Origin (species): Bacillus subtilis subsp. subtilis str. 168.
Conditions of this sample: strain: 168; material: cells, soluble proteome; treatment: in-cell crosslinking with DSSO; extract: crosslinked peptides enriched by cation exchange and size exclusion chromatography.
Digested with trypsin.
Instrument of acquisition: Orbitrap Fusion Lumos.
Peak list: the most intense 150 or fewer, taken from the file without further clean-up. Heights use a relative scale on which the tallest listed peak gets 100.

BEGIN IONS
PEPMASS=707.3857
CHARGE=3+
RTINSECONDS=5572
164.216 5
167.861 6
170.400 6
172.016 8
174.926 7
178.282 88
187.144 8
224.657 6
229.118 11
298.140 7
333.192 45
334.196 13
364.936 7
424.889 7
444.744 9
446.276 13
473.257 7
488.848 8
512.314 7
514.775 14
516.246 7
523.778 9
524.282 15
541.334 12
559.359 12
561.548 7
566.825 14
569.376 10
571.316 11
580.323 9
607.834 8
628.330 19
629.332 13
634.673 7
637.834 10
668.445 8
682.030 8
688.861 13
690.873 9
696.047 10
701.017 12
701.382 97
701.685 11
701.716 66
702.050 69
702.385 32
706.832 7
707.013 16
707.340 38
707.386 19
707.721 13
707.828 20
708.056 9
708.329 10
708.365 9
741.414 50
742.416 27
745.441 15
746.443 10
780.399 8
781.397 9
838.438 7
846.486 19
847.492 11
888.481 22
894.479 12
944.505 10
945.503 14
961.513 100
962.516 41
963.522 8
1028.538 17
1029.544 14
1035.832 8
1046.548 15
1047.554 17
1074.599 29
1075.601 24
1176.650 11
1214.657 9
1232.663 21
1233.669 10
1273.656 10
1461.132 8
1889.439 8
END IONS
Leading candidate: AEKGELLFGTIDTWLIWK
Match probability: 0.99
Modified residues: none
Calculated mass: 2119.1354 Da
Precursor error: -0.1 ppm
Matched intensity: 68%
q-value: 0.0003
Protein: Glycerol kinase (glpK, P18157)
Measured neutral mass: 2119.135 Da
Peak annotations: 229.118 internal ID, 333.192 y2, 334.196 y2 M+1, 444.744 b8(2+), 446.276 y3, 473.257 b9(2+), 514.775 b10-H2O(2+), 516.246 internal IDTW, 523.778 b10(2+), 559.359 y4, 571.316 b11-H2O(2+), 580.323 b11(2+), 607.834 y10-H2O(2+), 628.330 b6, 629.332 b6 M+1, 637.834 b12(2+), 701.382 precursor-H2O(3+), 701.716 precursor-H2O(3+) M+1, 702.050 precursor-H2O(3+) M+2, 702.385 precursor-H2O(3+) M+3, 707.386 precursor(3+), 707.721 precursor(3+) M+1, 708.056 precursor(3+) M+2, 741.414 b7, 742.416 b7 M+1, 745.441 y5, 746.443 y5 M+1, 781.397 b14(2+), 846.486 y6, 847.492 y6 M+1, 888.481 b8, 894.479 b16(2+), 945.503 b9, 961.513 y7, 962.516 y7 M+1, 963.522 y7 M+2, 1028.538 b10-H2O, 1029.544 b10-H2O M+1, 1046.548 b10, 1047.554 b10 M+1, 1074.599 y8, 1075.601 y8 M+1, 1214.657 y10-H2O, 1232.663 y10, 1233.669 y10 M+1